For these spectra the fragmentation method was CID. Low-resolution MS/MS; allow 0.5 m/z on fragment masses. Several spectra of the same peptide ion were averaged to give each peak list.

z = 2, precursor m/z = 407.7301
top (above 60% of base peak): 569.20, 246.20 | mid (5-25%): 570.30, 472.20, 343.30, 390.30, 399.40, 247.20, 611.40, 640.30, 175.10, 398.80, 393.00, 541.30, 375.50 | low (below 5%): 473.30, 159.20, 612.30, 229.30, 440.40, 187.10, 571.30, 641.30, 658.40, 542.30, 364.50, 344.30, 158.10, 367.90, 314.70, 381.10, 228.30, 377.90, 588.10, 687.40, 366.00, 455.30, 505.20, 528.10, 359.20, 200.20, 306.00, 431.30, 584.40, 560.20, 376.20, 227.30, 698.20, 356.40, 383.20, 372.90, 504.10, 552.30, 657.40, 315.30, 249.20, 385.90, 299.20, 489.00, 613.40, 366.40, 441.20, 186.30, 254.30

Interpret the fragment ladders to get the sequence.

The precursor at m/z 407.7301, charge 2+, has a neutral mass of 813.446 Da.

y ions in order from the C-terminus, measured from water plus a proton (19.018):
y1 175.10: +156.08 = R
y2 246.20: +71.10 = A
y4 472.20: +226.00 = perhaps E + P, or L/I + L/I (order unknown)
From the final y ion to the whole peptide (MH+): 342.25 = perhaps R + W (order unknown)

b-ion ladder, read starting at the N-terminus, from a single proton (1.007):
b? 187.10: +186.09 = perhaps W, or A + D, or E + G, or S + V (order unknown)
b? 343.30: +156.20 = R
b? 440.40: +97.10 = P
b? 569.20: +128.80 = E
b? 640.30: +71.10 = A
Gap from the last b ion to MH+ - H2O: 156.14 = R

These singly charged ions give only part of the sequence: [186.09 Da]RPEAR.

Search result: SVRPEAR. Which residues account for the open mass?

186.09: SV, 186.100 by calculation
The peptide's calculated mass is 813.446 Da.

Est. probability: 0.99
Labelled peaks:
569.20	b_5
246.20	y_2
570.30	b_5+i
472.20	y_4
343.30	b_3
611.40	y_5-17
640.30	b_6
175.10	y_1
398.80	parent-18(2+)
541.30	a_5
473.30	y_4+i
159.20	a_2
440.40	b_4
187.10	b_2
641.30	b_6+i
158.10	y_1-17
314.70	y_5(2+)
441.20	b_4+i